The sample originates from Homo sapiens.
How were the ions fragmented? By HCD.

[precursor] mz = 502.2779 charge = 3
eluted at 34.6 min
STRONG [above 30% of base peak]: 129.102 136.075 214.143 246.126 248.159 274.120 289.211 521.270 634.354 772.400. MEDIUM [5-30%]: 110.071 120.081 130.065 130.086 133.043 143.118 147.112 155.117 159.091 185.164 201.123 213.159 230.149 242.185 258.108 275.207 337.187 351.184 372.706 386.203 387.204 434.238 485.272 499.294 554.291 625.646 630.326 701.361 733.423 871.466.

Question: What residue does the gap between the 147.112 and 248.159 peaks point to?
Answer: Subtraction gives 101.047, which matches the residue mass of threonine (T) (101.048).

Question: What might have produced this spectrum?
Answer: C[Carbamidomethyl]LLKDAAVISWTK
Conf.: 99%

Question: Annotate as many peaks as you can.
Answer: y1-H2O at 129.102 | y1-NH3 at 130.086 | a1 at 133.043 | y1 at 147.112 | Imm-W at 159.091 | int. VI-CO at 185.164 | int. IS at 201.123 | int. VI at 213.159 | y2-H2O at 230.149 | int. LK at 242.185 | a2 at 246.126 | y2 at 248.159 | int. DAA at 258.108 | b2 at 274.120 | b6(2+) at 351.184 | int. KDAA at 386.203 | b3 at 387.204 | y3 at 434.238 | y4 at 521.270 | b5 at 630.326 | y5 at 634.354 | b6 at 701.361 | y6 at 733.423 | b7 at 772.400 | b8 at 871.466

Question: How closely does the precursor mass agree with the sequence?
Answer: The deviation from the calculated m/z of 502.2779 is 0.0 ppm.

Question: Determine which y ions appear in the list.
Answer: y1, y2, y3, y4, y5 and y6.